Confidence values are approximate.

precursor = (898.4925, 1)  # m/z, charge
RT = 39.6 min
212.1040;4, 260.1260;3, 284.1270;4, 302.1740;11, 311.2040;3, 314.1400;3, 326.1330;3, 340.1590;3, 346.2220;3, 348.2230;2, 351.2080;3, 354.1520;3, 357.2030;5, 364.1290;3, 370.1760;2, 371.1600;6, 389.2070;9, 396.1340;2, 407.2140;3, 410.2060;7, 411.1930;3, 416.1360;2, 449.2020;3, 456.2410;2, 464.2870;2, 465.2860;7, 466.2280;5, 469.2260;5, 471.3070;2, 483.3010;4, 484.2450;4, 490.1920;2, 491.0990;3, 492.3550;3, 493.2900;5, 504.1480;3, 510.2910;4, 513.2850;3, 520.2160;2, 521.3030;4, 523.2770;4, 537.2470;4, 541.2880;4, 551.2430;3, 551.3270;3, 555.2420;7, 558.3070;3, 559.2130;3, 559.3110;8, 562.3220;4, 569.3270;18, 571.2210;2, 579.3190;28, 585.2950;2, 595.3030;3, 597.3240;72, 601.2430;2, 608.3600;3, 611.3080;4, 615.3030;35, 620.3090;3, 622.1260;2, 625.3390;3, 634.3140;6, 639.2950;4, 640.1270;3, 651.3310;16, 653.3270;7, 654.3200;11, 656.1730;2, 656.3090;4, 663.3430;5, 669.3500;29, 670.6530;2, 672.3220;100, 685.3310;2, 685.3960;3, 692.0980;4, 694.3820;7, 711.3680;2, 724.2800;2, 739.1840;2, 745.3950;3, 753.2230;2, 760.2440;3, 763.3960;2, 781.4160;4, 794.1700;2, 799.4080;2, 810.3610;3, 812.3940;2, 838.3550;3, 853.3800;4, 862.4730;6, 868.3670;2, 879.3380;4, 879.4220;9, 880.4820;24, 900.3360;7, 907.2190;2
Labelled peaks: 284.1270 (int(GPE)); 302.1740 (y3); 314.1400 (int(PES)); 371.1600 (int(GPES)); 389.2070 (y4); 411.1930 (int(PESP)); 510.2910 (b5); 569.3270 (a6); 579.3190 (b6-H2O); 597.3240 (b6); 615.3030 (y6); 654.3200 (y7-H2O); 672.3220 (y7); 694.3820 (b7); 763.3960 (b8-H2O); 781.4160 (b8); 880.4820 (precursor-H2O)
Match: LIGPESPSV (99%)
Modifications: none | Monoisotopic mass: 897.4807 Da | Explained intensity: 51% | Bond coverage: 6 of 8 | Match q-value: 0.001 | Precursor neutral mass: 897.485 Da

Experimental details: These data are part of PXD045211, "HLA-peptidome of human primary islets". Species: Homo sapiens. Sample conditions: material: pancreatic islets; clinical group: non-diabetic donor; treatment: none (untreated); extract: HLA class I-bound peptides (W6/32 immunoprecipitation). Prep note: protease digestion skipped. The mass spectrometer used for acquisition was timsTOF SCP.